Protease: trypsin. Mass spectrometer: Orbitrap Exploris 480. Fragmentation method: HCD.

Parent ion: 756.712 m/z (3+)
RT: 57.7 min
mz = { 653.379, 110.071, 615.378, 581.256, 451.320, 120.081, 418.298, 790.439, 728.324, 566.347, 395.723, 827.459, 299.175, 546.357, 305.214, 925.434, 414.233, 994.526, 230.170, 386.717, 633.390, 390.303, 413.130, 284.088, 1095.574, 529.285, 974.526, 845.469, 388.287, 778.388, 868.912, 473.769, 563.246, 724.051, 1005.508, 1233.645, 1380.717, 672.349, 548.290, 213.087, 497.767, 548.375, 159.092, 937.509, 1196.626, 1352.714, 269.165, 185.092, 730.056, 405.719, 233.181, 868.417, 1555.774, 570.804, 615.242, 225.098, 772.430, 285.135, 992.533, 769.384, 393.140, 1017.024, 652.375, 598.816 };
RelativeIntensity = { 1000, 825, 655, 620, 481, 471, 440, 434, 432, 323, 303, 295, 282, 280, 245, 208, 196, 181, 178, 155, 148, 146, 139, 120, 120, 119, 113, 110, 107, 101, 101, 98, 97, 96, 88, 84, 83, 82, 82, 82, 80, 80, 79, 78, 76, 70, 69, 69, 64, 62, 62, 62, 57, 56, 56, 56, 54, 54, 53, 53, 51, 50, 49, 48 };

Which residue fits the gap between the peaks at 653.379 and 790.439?
Delta = 137.060; match: histidine (H) (residue mass 137.059).

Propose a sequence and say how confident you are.
[TMTpro]-LQS[Phospho]PDFTTGFHSDK[TMTpro] (confidence 99%)

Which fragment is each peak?
110.071 [immonium H], 120.081 [immonium F], 185.092 [int(PD-CO)], 213.087 [int(PD)], 225.098 [int(HS)], 285.135 [int(FH)], 305.214 [intact tag], 386.717 [y4-H2O++], 390.303 [a1], 395.723 [y4++], 418.298 [b1], 451.320 [y1], 497.767 [y6++], 546.357 [b2], 548.290 [y7++], 566.347 [y2], 598.816 [y8++], 615.378 [b3-H3PO4], 653.379 [y3], 672.349 [y9++], 724.051 [precursor-H3PO4+++], 769.384 [y11-H2O++], 772.430 [y4-H2O], 778.388 [y11++], 790.439 [y4], 827.459 [b5-H3PO4], 925.434 [b5], 937.509 [y5], 974.526 [b6-H3PO4], 994.526 [y6], 1095.574 [y7], 1196.626 [y8], 1233.645 [b9-H3PO4], 1380.717 [b10-H3PO4], 1555.774 [y11]

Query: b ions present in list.
b1, b2 and b5.

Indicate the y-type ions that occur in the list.
y1, y2, y3, y4, y5, y6, y7, y8, y9 and y11.

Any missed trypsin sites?
The peptide contains none.

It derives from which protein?
Inhibitor of Bruton tyrosine kinase (IBTK, Q9P2D0), residues 1043 to 1056.